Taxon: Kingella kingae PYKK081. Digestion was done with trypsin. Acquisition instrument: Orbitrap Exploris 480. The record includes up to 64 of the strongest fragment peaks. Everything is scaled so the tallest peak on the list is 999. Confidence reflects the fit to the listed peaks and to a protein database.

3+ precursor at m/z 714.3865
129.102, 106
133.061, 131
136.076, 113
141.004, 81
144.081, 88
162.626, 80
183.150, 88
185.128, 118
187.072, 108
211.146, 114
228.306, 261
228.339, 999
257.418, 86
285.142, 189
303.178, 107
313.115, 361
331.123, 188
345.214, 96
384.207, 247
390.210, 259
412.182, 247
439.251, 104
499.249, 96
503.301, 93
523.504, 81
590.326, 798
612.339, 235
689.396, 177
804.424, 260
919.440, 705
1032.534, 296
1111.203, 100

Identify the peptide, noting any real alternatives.
IAVEQAISSPLLDDVSLSGAR
Certainty: 99%

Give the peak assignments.
* 303.18 = y3
* 390.21 = y4
* 503.30 = y5
* 590.33 = y6
* 689.40 = y7
* 804.42 = y8
* 919.44 = y9
* 1032.53 = y10
* 185.13 = b2
* 612.34 = b6
* 183.15 = internal PL-CO
* 211.15 = internal PL

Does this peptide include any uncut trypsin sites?
Missed sites: 0.

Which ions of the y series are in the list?
y3, y4, y5, y6, y7, y8, y9 and y10.

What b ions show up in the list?
b2 and b6.

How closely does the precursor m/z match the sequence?
Against the calculated m/z of 714.3865, the error is +0.1 ppm.